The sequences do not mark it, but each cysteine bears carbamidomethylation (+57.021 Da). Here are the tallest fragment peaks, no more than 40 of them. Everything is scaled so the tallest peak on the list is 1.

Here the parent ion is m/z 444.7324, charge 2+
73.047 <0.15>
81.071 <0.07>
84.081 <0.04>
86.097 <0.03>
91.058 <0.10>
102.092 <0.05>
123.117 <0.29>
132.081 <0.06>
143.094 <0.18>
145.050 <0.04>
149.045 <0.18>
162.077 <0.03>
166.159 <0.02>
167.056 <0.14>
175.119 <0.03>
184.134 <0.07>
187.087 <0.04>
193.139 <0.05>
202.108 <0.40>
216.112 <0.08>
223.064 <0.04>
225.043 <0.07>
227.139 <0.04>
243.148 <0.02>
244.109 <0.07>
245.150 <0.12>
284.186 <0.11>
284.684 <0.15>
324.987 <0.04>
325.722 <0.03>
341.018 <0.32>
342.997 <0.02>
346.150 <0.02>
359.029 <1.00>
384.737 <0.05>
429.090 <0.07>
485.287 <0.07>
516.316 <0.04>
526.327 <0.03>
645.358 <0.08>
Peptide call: GWEEVLR [0.25]
Precursor neutral mass: 887.450 Da
Peaks accounted for:
m/z 175.119: y1
m/z 516.316: y4
m/z 645.358: y5
m/z 244.109: b2
m/z 216.112: a2
m/z 86.097: imm(L/I)

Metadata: The origin of the sample is Ectocarpus siliculosus. Sample details: strain: Ec32; material: histones from isolated nuclei; extract: acid-extracted histones, SDS-PAGE gel band, protease digest. Protease: trypsin. How were the spectra acquired? On Q Exactive HF-X, using HCD.